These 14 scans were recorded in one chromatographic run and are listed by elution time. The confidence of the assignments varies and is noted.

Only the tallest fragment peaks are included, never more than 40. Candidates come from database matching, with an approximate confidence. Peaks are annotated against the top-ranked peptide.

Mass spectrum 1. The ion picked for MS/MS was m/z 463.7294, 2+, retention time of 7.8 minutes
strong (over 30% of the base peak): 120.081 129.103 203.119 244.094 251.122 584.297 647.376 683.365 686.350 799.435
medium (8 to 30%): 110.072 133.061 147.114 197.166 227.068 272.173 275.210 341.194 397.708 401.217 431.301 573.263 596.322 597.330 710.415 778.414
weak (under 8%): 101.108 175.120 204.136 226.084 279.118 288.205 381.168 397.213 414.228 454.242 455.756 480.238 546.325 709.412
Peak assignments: y1 147.114 | y2 204.136 | y3 341.194 | y5 584.297 | y6 683.365 | b2 244.094 | y1-H2O 129.103 | b2-H2O 226.084 | b2-NH3 227.068 | int. GWH 381.168 | int. VGWH 480.238 | imm K 101.108 | imm H 110.072
Best candidate: DQVGWHGK, 99%
Calculated mass: 925.4406 Da
Explained intensity: 34%
Likely co-fragmented peptide: KILGDEPR [z=2] - y1 175.120 | y2 272.173 | y3 401.217 | y5 573.263 | y6 686.350 | y7 799.435

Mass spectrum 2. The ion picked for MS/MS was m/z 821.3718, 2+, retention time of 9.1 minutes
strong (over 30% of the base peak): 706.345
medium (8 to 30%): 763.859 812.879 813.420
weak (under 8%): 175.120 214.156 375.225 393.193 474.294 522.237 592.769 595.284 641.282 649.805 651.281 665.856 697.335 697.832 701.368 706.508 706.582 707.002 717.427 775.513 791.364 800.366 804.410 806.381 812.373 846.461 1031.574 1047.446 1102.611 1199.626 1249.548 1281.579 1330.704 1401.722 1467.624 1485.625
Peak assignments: y1 175.120 | y3 393.193 | y4 522.237 | y5 651.281 | y11²⁺ 649.805 | y12²⁺ 706.345 | y13²⁺ 763.859 | b11 1249.548 | b13 1467.624 | y9-NH3 1047.446 | y10-NH3²⁺ 592.769 | y11-NH3 1281.579 | y11-NH3²⁺ 641.282 | y12-H2O²⁺ 697.335 | y12-NH3²⁺ 697.832 | p-H2O²⁺ 812.373
Best candidate: DDLPHGRAEEESMR, 99%
Calculated mass: 1640.7213 Da
Explained intensity: 67%
Likely co-fragmented peptide: QIANNAGKEGSVVVEK [z=2] - y3 375.225 | y4 474.294 | y8 846.461 | y10 1031.574 | y11 1102.611 | y13 1330.704

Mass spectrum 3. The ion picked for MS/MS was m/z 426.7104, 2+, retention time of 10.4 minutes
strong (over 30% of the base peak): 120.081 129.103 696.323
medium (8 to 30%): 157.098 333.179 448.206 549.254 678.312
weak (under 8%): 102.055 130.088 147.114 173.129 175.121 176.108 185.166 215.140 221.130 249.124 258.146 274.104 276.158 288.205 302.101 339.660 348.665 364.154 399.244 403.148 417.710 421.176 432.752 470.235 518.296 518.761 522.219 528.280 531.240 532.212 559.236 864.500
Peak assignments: y1 147.114 | y2 276.158 | y3 333.179 | y4 448.206 | y5 549.254 | y6 696.323 | y6²⁺ 348.665 | b2 157.098 | y1-NH3 130.088 | y2-H2O 258.146 | y5-H2O 531.240 | y6-H2O 678.312 | y6-H2O²⁺ 339.660 | a2 129.103 | p-H2O²⁺ 417.710 | int. FT-CO 221.130 | int. FT 249.124 | int. TDG 274.104 | int. DGE 302.101 | int. FTD 364.154 | int. TDGE 403.148 | int. FTDG 421.176 | imm E 102.055 | imm F 120.081
Best candidate: GVFTDGEK, 99%
Calculated mass: 851.4025 Da
Explained intensity: 89%

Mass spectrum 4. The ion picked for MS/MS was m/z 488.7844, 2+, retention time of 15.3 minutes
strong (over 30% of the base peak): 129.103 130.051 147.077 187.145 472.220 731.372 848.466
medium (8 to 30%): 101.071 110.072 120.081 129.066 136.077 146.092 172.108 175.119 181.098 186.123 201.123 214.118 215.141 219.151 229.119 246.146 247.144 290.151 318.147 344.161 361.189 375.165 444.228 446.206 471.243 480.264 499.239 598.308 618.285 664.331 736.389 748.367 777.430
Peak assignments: y1 175.119 | y5 664.331 | y6 777.430 | y7 848.466 | p-NH3²⁺ 480.264 | imm F 120.081
Best candidate: KAINDFIR, 90%
Calculated mass: 975.5502 Da
Explained intensity: 12%

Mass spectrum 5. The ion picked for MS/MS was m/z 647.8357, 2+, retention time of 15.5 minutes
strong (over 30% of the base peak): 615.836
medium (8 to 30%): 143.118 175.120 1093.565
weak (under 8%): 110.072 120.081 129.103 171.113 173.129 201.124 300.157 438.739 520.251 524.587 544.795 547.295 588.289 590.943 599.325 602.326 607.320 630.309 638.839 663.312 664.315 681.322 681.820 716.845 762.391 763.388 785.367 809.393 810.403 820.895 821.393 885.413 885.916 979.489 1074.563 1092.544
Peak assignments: y1 175.120 | y7²⁺ 438.739 | y5-NH3 599.325 | p-CH4SO²⁺ 615.836 | p-H2O²⁺ 638.839 | imm F 120.081
Best candidate: AAFEM(ox)IGEVRR, 60%

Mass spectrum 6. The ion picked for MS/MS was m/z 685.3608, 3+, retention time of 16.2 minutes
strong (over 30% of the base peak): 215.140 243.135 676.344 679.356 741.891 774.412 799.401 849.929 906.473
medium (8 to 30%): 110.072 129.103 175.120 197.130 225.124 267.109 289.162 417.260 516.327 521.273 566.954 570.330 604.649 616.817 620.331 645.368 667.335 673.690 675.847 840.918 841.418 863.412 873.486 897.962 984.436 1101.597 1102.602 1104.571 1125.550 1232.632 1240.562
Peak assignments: y1 175.120 | y2 289.162 | y3 417.260 | y4 516.327 | y5 645.368 | y6 774.412 | y7 873.486 | y10 1104.571 | y11 1232.632 | y11²⁺ 616.817 | y13²⁺ 741.891 | y14²⁺ 799.401 | y15²⁺ 849.929 | y15³⁺ 566.954 | y16²⁺ 906.473 | y16³⁺ 604.649 | b2 243.135 | y12-H2O²⁺ 676.344 | y15-H2O²⁺ 840.918 | y15-NH3²⁺ 841.418 | y16-NH3²⁺ 897.962 | b2-H2O 225.124 | a2 215.140 | p-H2O³⁺ 679.356 | imm H 110.072
Best candidate: ELITDLHQGSSVEEVKNR, 99%
Calculated mass: 2053.0440 Da
Explained intensity: 76%

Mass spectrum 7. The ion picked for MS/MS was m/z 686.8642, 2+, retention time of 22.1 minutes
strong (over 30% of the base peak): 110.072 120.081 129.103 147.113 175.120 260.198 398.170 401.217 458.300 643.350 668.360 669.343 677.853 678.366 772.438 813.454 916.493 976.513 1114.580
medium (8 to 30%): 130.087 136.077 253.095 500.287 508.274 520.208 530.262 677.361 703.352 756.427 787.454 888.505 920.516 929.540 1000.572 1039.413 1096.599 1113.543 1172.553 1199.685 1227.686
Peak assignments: y1 147.113 | y2 260.198 | y8 920.516 | b2 253.095 | b10 1113.543 | y1-H2O 129.103 | y1-NH3 130.087 | p-H2O²⁺ 677.853 | imm H 110.072 | imm Y 136.077
Best candidate: HDLSPSYVVDIK, 90%
Calculated mass: 1371.7034 Da
Explained intensity: 24%

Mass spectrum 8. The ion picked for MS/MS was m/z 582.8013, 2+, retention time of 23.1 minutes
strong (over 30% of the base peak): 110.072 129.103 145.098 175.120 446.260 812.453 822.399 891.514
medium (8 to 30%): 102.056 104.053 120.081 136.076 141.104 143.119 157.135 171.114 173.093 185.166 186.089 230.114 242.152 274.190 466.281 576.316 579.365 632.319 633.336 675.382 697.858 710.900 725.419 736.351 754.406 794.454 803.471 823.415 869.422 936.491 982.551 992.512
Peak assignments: y7 822.399 | y9 992.512 | b2 173.093 | b3 230.114 | y1-H2O 129.103 | a2 145.098 | imm F 120.081
Best candidate: TAGIGQIDFDK, 90%
Calculated mass: 1163.5823 Da
Explained intensity: 28%

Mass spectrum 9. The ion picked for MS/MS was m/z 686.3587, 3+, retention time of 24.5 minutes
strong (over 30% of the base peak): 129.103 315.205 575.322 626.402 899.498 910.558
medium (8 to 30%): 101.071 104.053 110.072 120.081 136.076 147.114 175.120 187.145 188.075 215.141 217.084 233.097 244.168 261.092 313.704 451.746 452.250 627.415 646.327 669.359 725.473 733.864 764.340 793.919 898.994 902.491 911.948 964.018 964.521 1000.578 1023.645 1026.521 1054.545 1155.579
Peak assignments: y1 147.114 | y3 315.205 | y5 575.322 | y8 902.491 | y8²⁺ 451.746 | y16²⁺ 898.994 | b2 261.092 | b9 1054.545 | b10 1155.579 | y1-H2O 129.103 | b16-NH3²⁺ 911.948 | a2 233.097 | imm Q 101.071 | imm M 104.053 | imm Y 136.076 | y8²⁺ isotope 452.250
Best candidate: MEAQLRPVETPMVPYPAK, 90%
Calculated mass: 2056.0486 Da
Explained intensity: 42%

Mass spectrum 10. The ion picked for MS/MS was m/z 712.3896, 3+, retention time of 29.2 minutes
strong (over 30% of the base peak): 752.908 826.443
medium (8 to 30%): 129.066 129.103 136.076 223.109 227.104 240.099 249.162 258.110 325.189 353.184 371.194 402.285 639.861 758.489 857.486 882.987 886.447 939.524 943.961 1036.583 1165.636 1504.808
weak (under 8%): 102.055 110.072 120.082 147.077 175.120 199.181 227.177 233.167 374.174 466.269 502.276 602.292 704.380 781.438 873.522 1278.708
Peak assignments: y1 175.120 | y3 402.285 | y6 758.489 | y7 873.522 | y8 1036.583 | y9 1165.636 | y10 1278.708 | y10²⁺ 639.861 | y11²⁺ 704.380 | y12 1504.808 | y12²⁺ 752.908 | y13²⁺ 826.443 | y14²⁺ 882.987 | y15²⁺ 939.524 | b2 258.110 | b3 371.194 | b2-H2O 240.099 | b3-H2O 353.184 | b4-H2O 466.269 | a1 102.055 | int. II-CO 199.181 | int. PE 227.104 | int. II 227.177 | int. FPE 374.174 | imm F 120.082 | imm Y 136.076
Best candidate: EQIIFPEIEYDKIDKVR, 99%
Calculated mass: 2134.1310 Da
Explained intensity: 77%

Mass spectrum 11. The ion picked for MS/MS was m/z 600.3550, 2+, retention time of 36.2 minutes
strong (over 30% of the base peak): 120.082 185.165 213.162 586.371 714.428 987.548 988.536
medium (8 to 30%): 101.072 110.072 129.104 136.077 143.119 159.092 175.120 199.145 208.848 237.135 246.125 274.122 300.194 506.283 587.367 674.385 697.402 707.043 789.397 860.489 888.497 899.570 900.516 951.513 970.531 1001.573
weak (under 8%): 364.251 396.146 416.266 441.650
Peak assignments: y1 175.120 | y4 416.266 | y6 586.371 | y7 714.428 | y8 900.516 | y9 987.548 | b2 213.162 | b3 300.194 | y7-NH3 697.402 | y9-NH3 970.531 | a2 185.165 | int. SW-CO 246.125 | int. SW 274.122 | imm Q 101.072 | imm W 159.092
Best candidate: VLSWQGLLAGR, 99%
Calculated mass: 1198.6822 Da
Explained intensity: 60%

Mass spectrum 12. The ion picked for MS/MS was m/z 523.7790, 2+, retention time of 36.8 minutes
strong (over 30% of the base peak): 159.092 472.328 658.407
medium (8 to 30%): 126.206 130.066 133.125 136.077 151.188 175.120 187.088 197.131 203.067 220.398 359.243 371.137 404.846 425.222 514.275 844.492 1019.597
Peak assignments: y1 175.120 | y3 359.243 | y4 472.328 | y5 658.407 | y6 844.492 | b2 203.067 | b3-H2O 371.137 | imm W 159.092
Best candidate: DSWWLIAR, 99%
Calculated mass: 1045.5345 Da
Explained intensity: 74%

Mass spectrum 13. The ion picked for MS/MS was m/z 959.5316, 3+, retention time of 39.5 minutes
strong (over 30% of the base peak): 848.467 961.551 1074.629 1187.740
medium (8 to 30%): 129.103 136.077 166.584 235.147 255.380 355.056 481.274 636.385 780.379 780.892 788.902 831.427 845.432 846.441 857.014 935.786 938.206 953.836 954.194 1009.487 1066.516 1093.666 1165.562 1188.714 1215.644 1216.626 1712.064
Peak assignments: y5 636.385 | y7 848.467 | y8 961.551 | y8²⁺ 481.274 | y9 1074.629 | b11 1165.562 | b16²⁺ 845.432 | b15-NH3²⁺ 780.379
Best candidate: TDGAM(ox)AEFVKVPVTNLLLLPDKVSFR, 90%
Calculated mass: 2875.5518 Da
Explained intensity: 41%

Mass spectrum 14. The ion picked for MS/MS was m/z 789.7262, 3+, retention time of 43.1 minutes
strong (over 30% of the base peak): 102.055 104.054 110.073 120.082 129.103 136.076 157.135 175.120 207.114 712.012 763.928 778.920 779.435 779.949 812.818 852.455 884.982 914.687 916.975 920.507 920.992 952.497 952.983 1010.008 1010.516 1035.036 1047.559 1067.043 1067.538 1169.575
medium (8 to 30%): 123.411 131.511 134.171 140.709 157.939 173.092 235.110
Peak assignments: y1 175.120 | y14²⁺ 852.455 | y15²⁺ 916.975 | y16²⁺ 952.497 | y17²⁺ 1010.008 | y18²⁺ 1067.043 | b2 235.110 | y15-CH4SO²⁺ 884.982 | y18-CH4SO²⁺ 1035.036 | a2 207.114 | imm E 102.055 | imm M 104.054 | imm Y 136.076 | y17²⁺ isotope 1010.516 | y18²⁺ isotope 1067.538
Best candidate: AYNDAEM(ox)WEGIESLLGQIRR, 90%
Calculated mass: 2366.1325 Da
Explained intensity: 48%

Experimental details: Species: Acididesulfobacillus acetoxydans. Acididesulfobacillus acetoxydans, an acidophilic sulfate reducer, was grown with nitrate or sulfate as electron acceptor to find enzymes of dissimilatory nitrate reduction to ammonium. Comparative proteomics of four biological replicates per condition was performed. Recorded for this sample: strain: DSM 29876; material: cells; medium: anoxic basal medium with glycerol and yeast extract; time: mid-exponential phase; treatment: nitrate as electron acceptor (20 mM nitrate). The peptides come from proteins digested with trypsin. These are HCD spectra acquired on Orbitrap Exploris 480.